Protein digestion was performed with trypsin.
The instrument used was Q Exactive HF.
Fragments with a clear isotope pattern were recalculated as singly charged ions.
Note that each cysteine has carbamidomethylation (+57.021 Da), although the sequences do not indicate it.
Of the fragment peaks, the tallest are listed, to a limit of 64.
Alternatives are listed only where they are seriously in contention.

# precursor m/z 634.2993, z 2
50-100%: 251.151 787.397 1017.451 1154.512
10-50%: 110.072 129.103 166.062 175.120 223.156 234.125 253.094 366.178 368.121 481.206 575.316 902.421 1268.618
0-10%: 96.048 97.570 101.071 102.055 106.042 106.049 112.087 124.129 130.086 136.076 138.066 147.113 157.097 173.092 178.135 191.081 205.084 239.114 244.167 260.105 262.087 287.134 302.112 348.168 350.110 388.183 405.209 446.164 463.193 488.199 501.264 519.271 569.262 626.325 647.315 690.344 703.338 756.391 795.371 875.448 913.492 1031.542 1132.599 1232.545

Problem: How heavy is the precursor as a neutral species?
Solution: 1266.584 Da, calculated as (m/z − 1.00728) × 2.

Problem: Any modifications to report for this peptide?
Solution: Modifications to report: none.

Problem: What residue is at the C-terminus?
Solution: Arginine, symbol R.

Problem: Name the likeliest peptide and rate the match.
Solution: LHDDPDAVTER
Conf.: 0.99

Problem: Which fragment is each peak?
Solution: 787.397 y7 | 1154.512 y10 | 1017.451 y9 | 251.151 b2 | 110.072 Imm-H | 575.316 y5 | 902.421 y8 | 175.120 y1 | 223.156 a2 | 253.094 int(HD) | 481.206 b4 | 368.121 int(HDD) | 366.178 b3 | 405.209 y3 | 690.344 y6 | 287.134 y2-17 | 348.168 b3-18 | 463.193 b4-18 | 388.183 y3-17 | 112.087 Imm-R-17 | 102.055 Imm-E

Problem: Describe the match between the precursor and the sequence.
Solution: 0.0 ppm, based on a calculated m/z of 634.2993.

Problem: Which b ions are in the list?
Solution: b2, b3 and b4.